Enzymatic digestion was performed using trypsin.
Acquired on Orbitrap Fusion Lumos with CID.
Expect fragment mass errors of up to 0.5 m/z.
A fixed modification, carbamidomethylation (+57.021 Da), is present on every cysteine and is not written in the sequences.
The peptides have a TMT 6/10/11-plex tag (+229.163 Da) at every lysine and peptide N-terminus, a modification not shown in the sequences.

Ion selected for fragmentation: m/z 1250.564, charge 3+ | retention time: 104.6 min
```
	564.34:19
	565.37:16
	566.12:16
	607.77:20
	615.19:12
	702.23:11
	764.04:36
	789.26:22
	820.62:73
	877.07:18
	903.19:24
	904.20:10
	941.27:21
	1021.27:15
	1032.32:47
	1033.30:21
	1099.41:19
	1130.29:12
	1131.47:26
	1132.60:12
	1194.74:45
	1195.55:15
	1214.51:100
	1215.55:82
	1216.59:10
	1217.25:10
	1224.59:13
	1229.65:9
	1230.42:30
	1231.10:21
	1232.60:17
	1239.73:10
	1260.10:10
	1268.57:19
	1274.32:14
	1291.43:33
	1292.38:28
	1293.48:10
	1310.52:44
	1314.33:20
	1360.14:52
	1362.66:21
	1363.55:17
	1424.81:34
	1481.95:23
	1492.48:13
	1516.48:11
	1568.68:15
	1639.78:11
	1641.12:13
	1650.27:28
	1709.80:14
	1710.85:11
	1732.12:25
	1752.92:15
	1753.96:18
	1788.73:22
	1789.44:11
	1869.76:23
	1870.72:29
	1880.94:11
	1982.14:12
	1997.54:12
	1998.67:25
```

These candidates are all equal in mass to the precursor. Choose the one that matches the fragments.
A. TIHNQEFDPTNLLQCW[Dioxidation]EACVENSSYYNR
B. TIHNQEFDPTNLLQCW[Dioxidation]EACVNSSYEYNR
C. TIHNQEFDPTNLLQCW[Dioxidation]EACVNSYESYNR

Answer: A

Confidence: 90%
Explained peaks: 615.19 is y4 | 702.23 is y5 | 789.26 is y6 | 903.19 is y7 | 1032.32 is y8 | 1131.47 is y9 | 1291.43 is y10 | 1869.76 is y14 | 1268.57 is y20++ | 1099.41 is b7 | 1214.51 is b8 | 607.77 is b8++ | 764.04 is b11++ | 1639.78 is b12 | 820.62 is b12++ | 1752.92 is b13 | 877.07 is b13++ | 1880.94 is b14 | 941.27 is b14++ | 1021.27 is b15++ | 1130.29 is b16++ | 1194.74 is b17++ | 1230.42 is b18++ | 1310.52 is b19++ | 1568.68 is b24++ | 1788.73 is b27++ | 1641.12 is b25-NH3++ or b25-H2O++ | 904.20 is y7 13C | 1033.30 is y8 13C | 1132.60 is y9 13C | 1215.55 is b8 13C | 1292.38 is y10 13C | 1753.96 is b13 13C | 1870.72 is y14 13C